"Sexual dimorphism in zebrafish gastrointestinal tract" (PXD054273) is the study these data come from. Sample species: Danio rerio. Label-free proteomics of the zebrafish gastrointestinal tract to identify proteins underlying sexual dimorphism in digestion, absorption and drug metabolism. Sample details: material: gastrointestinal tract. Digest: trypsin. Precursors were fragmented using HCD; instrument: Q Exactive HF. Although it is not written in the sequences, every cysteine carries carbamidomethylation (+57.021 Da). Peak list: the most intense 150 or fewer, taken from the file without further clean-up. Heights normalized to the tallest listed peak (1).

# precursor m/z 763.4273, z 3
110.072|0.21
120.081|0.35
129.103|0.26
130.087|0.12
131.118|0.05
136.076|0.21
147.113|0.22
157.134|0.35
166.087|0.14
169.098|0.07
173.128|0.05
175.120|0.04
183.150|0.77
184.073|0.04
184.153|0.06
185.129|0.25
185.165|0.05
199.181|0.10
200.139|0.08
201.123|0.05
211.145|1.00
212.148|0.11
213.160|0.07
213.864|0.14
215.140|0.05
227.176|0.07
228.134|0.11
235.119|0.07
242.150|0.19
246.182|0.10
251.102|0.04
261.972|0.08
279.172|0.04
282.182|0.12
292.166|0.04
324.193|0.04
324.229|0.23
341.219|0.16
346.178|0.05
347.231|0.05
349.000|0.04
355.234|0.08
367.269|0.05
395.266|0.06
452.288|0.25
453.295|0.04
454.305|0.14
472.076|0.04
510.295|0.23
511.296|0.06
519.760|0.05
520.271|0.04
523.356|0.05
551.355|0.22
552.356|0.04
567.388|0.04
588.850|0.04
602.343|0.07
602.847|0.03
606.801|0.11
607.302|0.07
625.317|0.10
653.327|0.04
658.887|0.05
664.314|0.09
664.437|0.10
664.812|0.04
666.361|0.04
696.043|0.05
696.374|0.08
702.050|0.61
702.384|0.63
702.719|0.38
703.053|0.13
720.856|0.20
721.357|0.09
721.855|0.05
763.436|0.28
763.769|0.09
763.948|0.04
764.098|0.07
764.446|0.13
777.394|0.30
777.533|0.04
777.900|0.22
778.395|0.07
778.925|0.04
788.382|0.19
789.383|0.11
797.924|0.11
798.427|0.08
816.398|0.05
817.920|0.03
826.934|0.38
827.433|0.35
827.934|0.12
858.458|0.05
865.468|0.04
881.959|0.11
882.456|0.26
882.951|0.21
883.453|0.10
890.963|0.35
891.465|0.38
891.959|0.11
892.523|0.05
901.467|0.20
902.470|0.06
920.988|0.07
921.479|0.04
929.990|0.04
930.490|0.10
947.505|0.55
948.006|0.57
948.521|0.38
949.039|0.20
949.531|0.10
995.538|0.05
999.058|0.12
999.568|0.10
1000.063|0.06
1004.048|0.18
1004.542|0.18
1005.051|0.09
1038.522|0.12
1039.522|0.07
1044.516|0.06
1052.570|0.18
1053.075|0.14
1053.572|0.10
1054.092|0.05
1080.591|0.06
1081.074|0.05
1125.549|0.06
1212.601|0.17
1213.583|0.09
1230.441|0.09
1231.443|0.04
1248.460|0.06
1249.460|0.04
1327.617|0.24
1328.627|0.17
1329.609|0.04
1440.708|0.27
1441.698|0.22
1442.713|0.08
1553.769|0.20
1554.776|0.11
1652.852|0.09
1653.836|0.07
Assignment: LAPLIQVILDSSHLYDYTVK, probability 0.90
Mods: none | Error: +6.0 ppm | Share of listed intensity explained: 76% | Bonds covered: 18 of 19 | Protein: Huntingtin-interacting protein 1 (hip1, F1R6L2) | Measured neutral mass: 2287.260 Da
Annotated peaks: y1 +K 147.113 | y2 +V 246.182 | y3 +T 347.231 | y4 +Y 510.295 | y5 +D 625.317 | y6 +Y 788.382 | y7 +L 901.467 | y8 +H 1038.522 | y8++ 519.760 | y9 +S 1125.549 | y10 +S 1212.601 | y10++ 606.801 | y11 +D 1327.617 | y11++ 664.314 | y12 +L 1440.708 | y12++ 720.856 | y13 +I 1553.769 | y13++ 777.394 | y14 +V 1652.852 | y14++ 826.934 | y15++ +Q 890.963 | y16++ +I 947.505 | y17++ +L 1004.048 | y18++ +P 1052.570 | y18+++ 702.050 | b2 +LA 185.129 | b3 +P 282.182 | b4 +L 395.266 | y1-H2O 129.103 | y1-NH3 130.087 | y14-H2O++ 817.920 | y15-H2O++ 881.959 | y15-NH3++ 882.456 | y17-NH3++ 995.538 | a2 157.134 | a4 367.269 | internal AP 169.098 | internal TV-CO 173.128 | internal PL-CO 183.150 | internal VI-CO 185.165 | internal LI-CO 199.181 | internal QV-CO 200.139 | internal TV 201.123 | internal PL 211.145 | internal VI 213.160 | internal LI 227.176 | internal QV 228.134 | internal IQ 242.150 | internal PLI 324.229 | internal IQV 341.219 | internal LIQ 355.234 | internal PLIQ 452.288 | internal LIQV 454.305 | internal PLIQV 551.355 | internal PLIQVI 664.437 | immonium H 110.072 | immonium Y 136.076 | internal PL-CO iso1 184.153 | internal PL iso1 212.148 | internal PLIQ iso1 453.295 | y4 iso1 511.296 | internal PLIQV iso1 552.356 | y10++ iso1 607.302 | y11++ iso1 664.812 | y18+++ iso1 702.384 | y18+++ iso2 702.719 | y18+++ iso3 703.053 | y12++ iso1 721.357 | y12++ iso2 721.855 | y13++ iso1 777.900 | y13++ iso2 778.395 | y6 iso1 789.383 | y14++ iso1 827.433 | y14++ iso2 827.934 | y15-NH3++ iso1 882.951 | y15-NH3++ iso2 883.453 | y15++ iso1 891.465 | y15++ iso2 891.959 | y7 iso1 902.470 | y16++ iso1 948.006 | y17++ iso1 1004.542 | y17++ iso2 1005.051 | y8 iso1 1039.522 | y18++ iso1 1053.075 | y18++ iso2 1053.572 | y11 iso1 1328.627 | y13 iso1 1554.776